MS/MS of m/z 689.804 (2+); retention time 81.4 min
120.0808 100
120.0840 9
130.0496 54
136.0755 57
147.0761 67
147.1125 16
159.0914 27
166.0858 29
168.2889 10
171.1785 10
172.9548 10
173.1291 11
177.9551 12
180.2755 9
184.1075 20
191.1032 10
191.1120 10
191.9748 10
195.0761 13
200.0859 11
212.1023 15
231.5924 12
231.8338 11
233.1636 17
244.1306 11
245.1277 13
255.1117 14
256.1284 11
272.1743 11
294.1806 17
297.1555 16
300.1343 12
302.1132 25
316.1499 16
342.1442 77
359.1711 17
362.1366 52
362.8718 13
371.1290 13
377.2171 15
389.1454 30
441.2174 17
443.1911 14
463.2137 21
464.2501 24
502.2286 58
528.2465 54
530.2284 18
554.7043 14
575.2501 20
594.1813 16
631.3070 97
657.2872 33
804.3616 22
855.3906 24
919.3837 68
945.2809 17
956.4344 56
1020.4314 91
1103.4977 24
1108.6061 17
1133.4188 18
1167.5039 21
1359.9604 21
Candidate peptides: {"NPFTDFESM[Oxidation]FK": 0.99}
Chemical formula: C63H87N13O20S | Calculated mass: 1377.5911 Da | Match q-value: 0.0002 | Protein: Phasin domain-containing protein (THSYN_06765, A0A2K8U534) | Residues: 6-16 | Organism: Candidatus Thiodictyon | Stretches of unproven order: N1-P2
Explained peaks:
  120.0808 imm. F
  147.1125 y1
  184.1075 a2
  195.0761 b2-NH3
  212.1023 b2
  294.1806 y2
  342.1442 b3-NH3
  359.1711 b3
  377.2171 y3-CH4SO
  441.2174 y3
  443.1911 b4-NH3
  464.2501 y4-CH4SO
  528.2465 y4
  575.2501 b5
  657.2872 y5
  804.3616 y6
  855.3906 y7-CH4SO
  919.3837 y7
  956.4344 y8-CH4SO
  1020.4314 y8
  1103.4977 y9-CH4SO
  1167.5039 y9

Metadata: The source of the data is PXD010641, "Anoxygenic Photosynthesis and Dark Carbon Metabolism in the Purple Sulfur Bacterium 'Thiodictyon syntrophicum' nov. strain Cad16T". The sample was prepared from Candidatus Thiodictyon syntrophicum str. Cad16. Recorded for this sample: strain: Cad16T; genome: GCA_002813775.1; material: cells from in situ dialysis bag culture; medium: autotrophic Pfennig's medium II; setting: Lake Cadagno chemocline, in situ. Digested with trypsin. Note that the data were acquired on Q Exactive with HCD fragmentation.